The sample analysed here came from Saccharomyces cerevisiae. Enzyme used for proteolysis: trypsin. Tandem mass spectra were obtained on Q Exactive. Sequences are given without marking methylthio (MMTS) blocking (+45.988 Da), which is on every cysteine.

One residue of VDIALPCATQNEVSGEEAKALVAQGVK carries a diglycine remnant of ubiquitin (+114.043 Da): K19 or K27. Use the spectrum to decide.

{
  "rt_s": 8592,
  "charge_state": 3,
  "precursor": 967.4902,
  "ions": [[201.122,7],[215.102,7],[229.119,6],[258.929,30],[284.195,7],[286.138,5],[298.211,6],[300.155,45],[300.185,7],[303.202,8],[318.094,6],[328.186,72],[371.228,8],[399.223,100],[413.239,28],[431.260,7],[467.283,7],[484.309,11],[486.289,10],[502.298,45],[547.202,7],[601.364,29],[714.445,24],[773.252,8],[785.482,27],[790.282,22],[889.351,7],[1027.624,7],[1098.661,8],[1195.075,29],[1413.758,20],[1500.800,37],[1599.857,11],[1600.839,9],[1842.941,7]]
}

K19 bears the modification, and the peptide is VDIALPCATQNEVSGEEAK(gg)ALVAQGVK. y5 at 502.298, y6 at 601.364 and y8 at 785.482 will fit K19 but will not fit K27.

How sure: 0.90
Fragment matches: 201.122 is internal DI-CO, 215.102 is b2, 229.119 is internal DI, 284.195 is internal ALV, 298.211 is internal IAL, 300.155 is internal DIA, 303.202 is y3, 318.094 is internal PCA, 328.186 is b3, 371.228 is a4, 399.223 is b4, 413.239 is internal DIAL, 431.260 is y4, 502.298 is y5, 547.202 is internal PCATQ, 601.364 is y6, 714.445 is y7, 785.482 is y8, 1027.624 is y9, 1098.661 is y10, 1195.075 is y22²⁺, 1413.758 is y13, 1500.800 is y14, 1599.857 is y15, 1842.941 is y17